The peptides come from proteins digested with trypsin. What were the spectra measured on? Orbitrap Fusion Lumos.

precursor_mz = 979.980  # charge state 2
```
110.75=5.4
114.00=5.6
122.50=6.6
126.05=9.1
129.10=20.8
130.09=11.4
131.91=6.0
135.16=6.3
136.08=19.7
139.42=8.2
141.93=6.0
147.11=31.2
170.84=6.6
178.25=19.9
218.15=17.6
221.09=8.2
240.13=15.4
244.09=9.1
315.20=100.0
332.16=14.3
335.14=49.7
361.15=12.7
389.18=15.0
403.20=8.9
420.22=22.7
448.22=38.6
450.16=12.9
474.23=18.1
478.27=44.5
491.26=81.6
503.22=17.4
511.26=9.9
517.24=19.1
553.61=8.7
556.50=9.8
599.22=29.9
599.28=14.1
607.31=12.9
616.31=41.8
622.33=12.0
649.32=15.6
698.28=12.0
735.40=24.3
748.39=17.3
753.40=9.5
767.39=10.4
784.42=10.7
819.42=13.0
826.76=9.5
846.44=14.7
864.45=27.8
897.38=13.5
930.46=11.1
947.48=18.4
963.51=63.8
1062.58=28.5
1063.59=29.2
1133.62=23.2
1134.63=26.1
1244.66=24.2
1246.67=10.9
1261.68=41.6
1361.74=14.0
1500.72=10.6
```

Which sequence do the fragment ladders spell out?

Precursor record: m/z 979.980 | charge 2+ | neutral mass 1957.945 Da.

In the y series, reading runs from the C-terminus and begins at water plus a proton (19.018):
y1 147.11: +128.09 = K
y2 218.15: +71.04 = A
y3 315.20: +97.05 = P
y4 478.27: +163.07 = Y
y5 607.31: +129.04 = E
y6 735.40: +128.09 = K
y7 864.45: +129.05 = E
y8 963.51: +99.06 = V
y9 1062.58: +99.07 = V
y10 1133.62: +71.04 = A
y11 1261.68: +128.06 = Q
Taking the last y ion from MH+ leaves 697.27 = a gap (residues unknown)

b-ion ladder, read starting at the N-terminus, from a single proton (1.007):
b2 221.09: +220.08 = tentatively G + Y, order unknown
b3 335.14: +114.05 = N
b4 448.22: +113.08 = L/I
b5 599.22: +151.00 = C(+47.98)
b6 698.28: +99.06 = V
b8 897.38: +199.10 = tentatively A + Q, order unknown

These steps get as far as [220.08 Da]NLC(triox)VQAVVEKEYPAK, leaving the gaps open. L is written for L/I.

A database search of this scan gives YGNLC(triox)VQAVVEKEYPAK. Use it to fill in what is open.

220.08 = YG (calculated 220.085)
The peptide's calculated mass is 1957.946 Da.

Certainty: strong, 90%
What each peak is:
129.10,y1-H2O
130.09,y1-NH3
136.08,imm Y
147.11,y1
218.15,y2
221.09,b2
315.20,y3
332.16,int YPA
335.14,b3
420.22,a4
448.22,b4
450.16,int C(triox)VQA
478.27,y4
599.22,b5
607.31,y5
622.33,y11-H2O^2
698.28,b6
735.40,y6
846.44,y7-H2O
864.45,y7
897.38,b8
963.51,y8
1062.58,y9
1063.59,y9+i
1133.62,y10
1134.63,y10+i
1244.66,y11-NH3
1261.68,y11